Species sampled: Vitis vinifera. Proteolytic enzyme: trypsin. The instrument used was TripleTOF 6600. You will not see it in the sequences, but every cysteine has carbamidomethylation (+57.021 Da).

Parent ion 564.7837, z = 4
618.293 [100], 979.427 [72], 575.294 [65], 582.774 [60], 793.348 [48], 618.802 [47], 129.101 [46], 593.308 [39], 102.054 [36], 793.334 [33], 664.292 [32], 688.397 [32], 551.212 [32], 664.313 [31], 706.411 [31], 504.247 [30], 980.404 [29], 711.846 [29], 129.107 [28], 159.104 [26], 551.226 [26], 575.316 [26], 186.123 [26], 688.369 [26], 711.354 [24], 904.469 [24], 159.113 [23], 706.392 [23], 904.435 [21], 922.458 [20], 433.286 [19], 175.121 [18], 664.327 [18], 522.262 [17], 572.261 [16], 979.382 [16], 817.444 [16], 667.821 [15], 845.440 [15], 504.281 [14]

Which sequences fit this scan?
EAIHAALESVAGKWELCTDR - 0.99

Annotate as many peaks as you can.
618.293 (y10(2+)), 979.427 (y7), 575.294 (b12(2+)), 582.774 (y9(2+)), 793.348 (y6), 618.802 (y10(2+) M+1), 593.308 (b6), 102.054 (a1), 664.313 (y5), 504.247 (b5-H2O), 711.846 (y12(2+) M+1), 551.226 (y4), 186.123 (int GK), 688.369 (b7-H2O), 711.354 (y12(2+)), 904.469 (b9-H2O), 706.392 (b7), 922.458 (b9), 175.121 (y1), 522.262 (b5), 817.444 (b8-H2O), 667.821 (y11(2+))

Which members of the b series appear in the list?
b5, b6, b7, b9 and b12.

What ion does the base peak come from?
The m/z 618.293 peak is y10(2+), meaning the last 10 residues (AGKWELCTDR), charge 2+.

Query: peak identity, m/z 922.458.
The annotation at m/z 922.458 is b9, which stands for the first 9 residues (EAIHAALES), charge 1+.

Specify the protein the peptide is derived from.
Carboxypeptidase (VitviT2T_010461, A0ABY9C8F7), residues 368 to 387 (other genes whose proteins hold it: 2).